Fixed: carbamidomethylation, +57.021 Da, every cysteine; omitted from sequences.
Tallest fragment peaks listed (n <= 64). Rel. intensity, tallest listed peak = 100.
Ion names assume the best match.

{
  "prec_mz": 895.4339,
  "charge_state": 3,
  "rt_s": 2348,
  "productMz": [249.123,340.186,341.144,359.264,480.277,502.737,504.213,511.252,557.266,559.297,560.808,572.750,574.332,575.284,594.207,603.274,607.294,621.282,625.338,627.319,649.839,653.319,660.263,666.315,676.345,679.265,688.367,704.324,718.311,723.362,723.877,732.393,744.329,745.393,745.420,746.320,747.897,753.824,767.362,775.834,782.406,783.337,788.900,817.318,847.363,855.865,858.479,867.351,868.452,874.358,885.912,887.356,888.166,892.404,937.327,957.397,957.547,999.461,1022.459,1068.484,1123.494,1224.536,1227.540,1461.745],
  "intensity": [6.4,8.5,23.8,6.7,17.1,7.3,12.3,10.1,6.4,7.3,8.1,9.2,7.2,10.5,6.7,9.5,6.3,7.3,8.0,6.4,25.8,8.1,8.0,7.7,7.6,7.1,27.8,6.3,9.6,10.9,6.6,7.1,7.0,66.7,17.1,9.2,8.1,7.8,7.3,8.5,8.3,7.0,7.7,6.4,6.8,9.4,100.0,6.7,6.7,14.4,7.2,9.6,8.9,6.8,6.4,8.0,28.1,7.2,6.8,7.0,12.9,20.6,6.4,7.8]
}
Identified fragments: {"a2": 249.123, "internal-PDQ": 341.144, "y10^2+": 560.808, "y5": 574.332, "internal-PDQYV": 603.274, "b6-H2O": 660.263, "y6": 688.367, "y7": 745.393, "y8": 858.479, "y9": 957.547, "b11": 1123.494, "b12": 1224.536}
Interpretation: FEGQDTGSSLTTPDQYVIGNQTIGR - fairly confident, 90%
PTMs: none
Calculated mass: 2683.2726 Da
Precursor error: +2.7 ppm
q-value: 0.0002
Protein match: Heme:hemopexin-binding protein (CCNA_00639, A0A0H3C583)
Residues: 393-417
Taxon: Caulobacter vibrioides
Order not shown by the fragments: F1-T11, P13-Q15, Q21-R25

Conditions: The biological material was derived from Caulobacter vibrioides NA1000. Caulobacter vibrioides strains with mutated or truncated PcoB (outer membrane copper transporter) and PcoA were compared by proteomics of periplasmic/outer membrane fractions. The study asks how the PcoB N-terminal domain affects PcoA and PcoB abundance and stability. Sample conditions: strain: NA1000; medium: PYE. Proteins were digested with trypsin. The instrument was timsTOF Pro.